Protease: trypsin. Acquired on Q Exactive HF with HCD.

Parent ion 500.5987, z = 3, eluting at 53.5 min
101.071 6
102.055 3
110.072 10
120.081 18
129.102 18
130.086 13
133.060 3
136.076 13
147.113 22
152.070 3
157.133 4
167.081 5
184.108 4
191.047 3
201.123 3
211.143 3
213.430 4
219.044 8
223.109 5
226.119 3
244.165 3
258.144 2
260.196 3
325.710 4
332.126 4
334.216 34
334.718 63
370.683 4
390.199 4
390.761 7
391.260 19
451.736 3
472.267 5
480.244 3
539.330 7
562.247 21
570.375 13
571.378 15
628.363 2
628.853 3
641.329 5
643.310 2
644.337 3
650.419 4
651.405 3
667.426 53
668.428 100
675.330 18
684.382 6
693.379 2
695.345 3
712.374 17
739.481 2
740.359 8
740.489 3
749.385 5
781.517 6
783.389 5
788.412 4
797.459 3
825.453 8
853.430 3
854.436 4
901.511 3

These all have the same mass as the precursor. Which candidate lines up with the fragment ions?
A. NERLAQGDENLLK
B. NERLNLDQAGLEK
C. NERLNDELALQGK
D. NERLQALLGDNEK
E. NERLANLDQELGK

D: NERLQALLGDNEK. Totals of matched b and y ions: 7 for A, 3 for B, 3 for C, 9 for D and 3 for E.

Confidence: very high, 99%
Fragment annotation:
ion	m/z
Imm-Q	101.07
Imm-E	102.06
y(1)-18	129.10
y(1)-17	130.09
y(1)	147.11
y(2)-18	258.14
y(3)	390.20
y(5)	562.25
y(11)^2	628.85
y(6)	675.33
a(6)	684.38
y(12)^2	693.38
b(6)-17	695.35
b(6)	712.37
y(7)	788.41
a(7)	797.46
b(7)	825.45